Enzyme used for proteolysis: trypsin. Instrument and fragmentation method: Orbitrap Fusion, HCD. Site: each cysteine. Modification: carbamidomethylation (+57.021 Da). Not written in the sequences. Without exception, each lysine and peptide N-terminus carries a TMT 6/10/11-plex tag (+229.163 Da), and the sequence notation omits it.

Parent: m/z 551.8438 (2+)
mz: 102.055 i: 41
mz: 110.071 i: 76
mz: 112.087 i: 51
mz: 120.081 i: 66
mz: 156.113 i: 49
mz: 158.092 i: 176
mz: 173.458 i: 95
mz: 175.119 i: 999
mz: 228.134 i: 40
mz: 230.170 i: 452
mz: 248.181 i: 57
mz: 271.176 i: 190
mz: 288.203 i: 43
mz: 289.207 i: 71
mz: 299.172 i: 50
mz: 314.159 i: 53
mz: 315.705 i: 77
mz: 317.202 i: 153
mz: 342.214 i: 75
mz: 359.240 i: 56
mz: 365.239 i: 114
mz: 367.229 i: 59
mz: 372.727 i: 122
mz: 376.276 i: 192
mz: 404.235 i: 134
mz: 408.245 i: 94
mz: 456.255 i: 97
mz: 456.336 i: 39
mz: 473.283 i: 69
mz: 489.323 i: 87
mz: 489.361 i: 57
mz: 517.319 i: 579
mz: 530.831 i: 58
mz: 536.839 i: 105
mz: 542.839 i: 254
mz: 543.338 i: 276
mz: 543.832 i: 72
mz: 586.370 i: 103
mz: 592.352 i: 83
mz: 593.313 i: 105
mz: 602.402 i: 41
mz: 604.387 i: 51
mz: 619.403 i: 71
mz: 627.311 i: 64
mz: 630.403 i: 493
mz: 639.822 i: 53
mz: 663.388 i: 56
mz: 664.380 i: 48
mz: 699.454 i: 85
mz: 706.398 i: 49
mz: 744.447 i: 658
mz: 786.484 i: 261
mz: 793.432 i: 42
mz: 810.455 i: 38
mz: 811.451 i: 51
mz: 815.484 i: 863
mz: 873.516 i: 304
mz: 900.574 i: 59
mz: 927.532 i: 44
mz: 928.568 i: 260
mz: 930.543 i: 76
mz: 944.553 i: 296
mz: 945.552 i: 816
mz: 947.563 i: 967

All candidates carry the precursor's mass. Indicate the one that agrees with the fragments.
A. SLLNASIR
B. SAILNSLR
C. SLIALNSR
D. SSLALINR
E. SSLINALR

Option: E; peptide: SSLINALR. Number of matched b and y ions: 6 for A, 6 for B, 4 for C, 8 for D and 14 for E.

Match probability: 0.99
Matched peaks:
175.119,y(1)
815.484,b(6)
744.447,b(5)
517.319,b(3)
630.403,b(4)
230.170,whole tag
543.338,parent-H2O²⁺+i
786.484,y(7)
928.568,b(7)
542.839,parent-H2O²⁺
271.176,y(2)-NH3
158.092,y(1)-NH3
317.202,b(1)
404.235,b(2)
586.370,y(5)
456.255,y(4)-NH3
489.323,a(3)
699.454,y(6)
342.214,y(3)-NH3
289.207,a(1)
473.283,y(4)
900.574,a(7)
359.240,y(3)
112.087,Imm-R-NH3
299.172,int INA
288.203,y(2)
228.134,int IN